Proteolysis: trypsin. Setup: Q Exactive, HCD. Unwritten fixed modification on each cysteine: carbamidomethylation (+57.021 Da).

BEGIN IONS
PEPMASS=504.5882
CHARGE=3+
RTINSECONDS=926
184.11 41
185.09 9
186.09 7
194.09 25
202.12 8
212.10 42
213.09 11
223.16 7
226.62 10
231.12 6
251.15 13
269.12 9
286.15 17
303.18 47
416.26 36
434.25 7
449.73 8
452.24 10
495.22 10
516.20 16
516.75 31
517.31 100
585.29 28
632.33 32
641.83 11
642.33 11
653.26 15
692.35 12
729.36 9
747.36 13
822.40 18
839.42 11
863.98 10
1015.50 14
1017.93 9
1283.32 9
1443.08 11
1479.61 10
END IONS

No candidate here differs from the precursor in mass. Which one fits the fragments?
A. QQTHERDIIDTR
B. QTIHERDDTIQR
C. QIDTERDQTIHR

QTIHERDDTIQR (B).

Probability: 0.99
Ion assignments:
202.12 → a2
212.10 → b2-H2O
213.09 → b2-NH3
223.16 → internal-IH-CO
251.15 → internal-IH
286.15 → y2-NH3
303.18 → y2
416.26 → y3
452.24 → y7++
516.75 → y8++
517.31 → y4
585.29 → y9++
641.83 → y10++
642.33 → y10++ iso1
692.35 → y11++
729.36 → y6-H2O
747.36 → y6